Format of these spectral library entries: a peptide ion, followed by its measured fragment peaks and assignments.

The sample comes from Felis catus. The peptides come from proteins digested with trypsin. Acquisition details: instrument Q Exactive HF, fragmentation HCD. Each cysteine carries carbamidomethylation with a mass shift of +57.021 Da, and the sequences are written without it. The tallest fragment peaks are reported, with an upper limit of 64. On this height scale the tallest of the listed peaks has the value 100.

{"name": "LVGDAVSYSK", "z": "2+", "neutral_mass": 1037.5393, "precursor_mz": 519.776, "peaks": [[86.097, 100, "immonium L/I"], [185.165, 66, "a2+"], [72.082, 53, "immonium V"], [143.118, 25, "int AV-CO"], [826.395, 18, "y8+"], [136.076, 18, "immonium Y"], [129.103, 15, "y1-H2O+"], [147.113, 14, "y1+"], [484.242, 14, "y4+"], [571.302, 14], [175.119, 14], [234.145, 13, "y2+"], [361.184, 12], [171.112, 12, "int AV"], [249.160, 11], [213.160, 11, "b2+"], [244.093, 9, "int GDA"], [397.209, 8, "y3+"], [639.275, 8], [84.082, 8, "immonium K-NH3"], [110.072, 8], [133.061, 8], [130.086, 7, "y1-NH3+"], [216.098, 7], [101.071, 7], [286.188, 7], [642.339, 7, "b7+"], [514.281, 6], [198.088, 6], [84.045, 6], [754.301, 6], [133.043, 5], [74.061, 5], [269.124, 5], [654.348, 5, "y6+"], [201.124, 4], [328.676, 4], [183.076, 4], [476.202, 4], [131.081, 4], [270.109, 4], [102.055, 4], [100.112, 4], [287.136, 4], [155.082, 4], [216.134, 4, "y2-H2O+"], [87.056, 4], [380.156, 4], [867.380, 3], [925.465, 3, "y9+"], [240.134, 3], [315.165, 3], [105.066, 3], [229.118, 3], [187.107, 3, "int VS"], [159.076, 3, "int DA-CO"], [398.165, 3], [171.076, 3], [217.082, 3], [583.307, 3, "y5+"], [504.280, 3], [299.061, 3], [187.071, 3, "int DA"], [204.134, 3]]}
Match confidence: 0.99

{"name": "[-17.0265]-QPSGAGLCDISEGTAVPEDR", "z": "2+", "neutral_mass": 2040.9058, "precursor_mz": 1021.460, "peaks": [[516.243, 100, "y4+"], [481.206, 41, "b6+"], [204.087, 32], [424.181, 23, "b5+"], [175.119, 23, "y1+"], [208.821, 19], [290.146, 18, "y2+"], [594.289, 17, "b7+"], [186.076, 15], [168.066, 14], [353.147, 13, "b4+"], [563.302, 12], [1060.477, 12, "y10+"], [144.066, 6], [499.214, 6, "y4-NH3+"], [615.310, 6, "y5+"], [844.416, 6, "y8+"], [396.190, 5, "a5+"], [564.297, 5], [1173.576, 5, "y11+"], [380.118, 5], [212.105, 4], [1448.651, 4, "y13+"], [147.112, 4], [1033.663, 3], [1288.591, 3, "y12+"], [169.098, 3], [227.103, 3, "int PE"], [463.199, 3, "b6-H2O+"], [763.355, 3], [978.430, 3], [274.092, 3], [973.451, 3, "y9+"], [216.885, 3], [209.091, 3, "b2+"], [268.720, 3]]}
Match confidence: 0.99

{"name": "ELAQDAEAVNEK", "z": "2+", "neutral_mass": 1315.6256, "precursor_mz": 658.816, "peaks": [[215.139, 100, "a2+"], [175.119, 88], [104.053, 69], [914.435, 64], [1058.523, 49], [460.241, 48], [260.107, 47], [390.199, 46, "y3+"], [197.129, 46], [285.156, 44, "int AVN"], [129.103, 44, "y1-H2O+"], [147.113, 40, "y1+"], [271.104, 38], [816.394, 38], [101.071, 36, "immonium Q"], [186.088, 35], [199.181, 34], [688.336, 33], [929.485, 33], [149.074, 32], [268.129, 32], [202.083, 31], [559.295, 30], [875.411, 30, "y8+"], [243.134, 29, "b2+"], [102.055, 29, "a1+"], [1032.476, 28], [169.134, 28], [389.150, 27], [200.103, 26], [560.307, 26, "y5+"], [353.181, 26], [258.108, 23], [760.385, 23, "y7+"], [158.093, 22], [240.098, 21], [234.145, 21], [244.093, 21], [270.108, 21], [168.077, 20], [702.351, 18], [201.088, 18], [489.266, 18, "y4+"], [253.093, 17], [373.173, 17, "y3-NH3+"], [299.173, 17], [130.087, 17, "y1-NH3+"], [315.132, 17, "int AQD"], [225.124, 16, "b2-H2O+"], [243.079, 16], [258.145, 16, "y2-H2O+"], [183.076, 15], [641.327, 15], [345.224, 15], [174.087, 14], [129.066, 14], [458.297, 14], [331.197, 14], [286.140, 14], [187.071, 13], [387.150, 13, "int DAEA"], [975.460, 13], [493.231, 13, "y9-H2O++"], [573.230, 13]]}
Match confidence: 0.99